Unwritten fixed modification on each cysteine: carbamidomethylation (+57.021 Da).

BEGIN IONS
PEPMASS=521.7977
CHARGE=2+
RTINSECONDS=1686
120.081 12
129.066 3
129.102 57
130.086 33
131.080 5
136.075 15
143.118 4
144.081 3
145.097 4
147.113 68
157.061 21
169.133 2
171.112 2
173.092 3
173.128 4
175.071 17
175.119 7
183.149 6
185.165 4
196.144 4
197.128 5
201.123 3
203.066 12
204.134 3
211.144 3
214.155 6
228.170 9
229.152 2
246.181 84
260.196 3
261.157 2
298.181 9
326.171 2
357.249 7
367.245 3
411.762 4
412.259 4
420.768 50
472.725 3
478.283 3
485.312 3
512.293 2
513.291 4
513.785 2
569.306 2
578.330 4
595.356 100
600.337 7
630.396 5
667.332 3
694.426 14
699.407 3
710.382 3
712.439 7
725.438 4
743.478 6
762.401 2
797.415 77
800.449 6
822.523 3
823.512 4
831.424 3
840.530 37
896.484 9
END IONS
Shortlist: {"SDPLRLDVK": "99%"}
PTMs: none
Error: -1.0 ppm
Share of listed intensity explained: 76%
Backbone bonds with an ion: 7 of 8
Precursor neutral mass: 1041.581 Da
Stretches of unproven order: L6-D7
What each peak is: y1-H2O at 129.102, y1-NH3 at 130.086, y1 at 147.113, a2 at 175.071, internal PL-CO at 183.149, b2 at 203.066, internal PL at 211.144, y2-H2O at 228.170, y2-NH3 at 229.152, y2 at 246.181, internal DPL at 326.171, internal PLR at 367.245, y7-H2O^2 at 411.762, y7-NH3^2 at 412.259, y7^2 at 420.768, y8^2 at 478.283, b5 at 569.306, internal PLRLD at 595.356, y5 at 630.396, internal PLRLDV at 694.426, y6 at 743.478, b7 at 797.415, y7-H2O at 822.523, y7 at 840.530, b8 at 896.484

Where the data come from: Proteins were subjected to digestion with trypsin. Instrument: Q Exactive HF; fragmentation: HCD.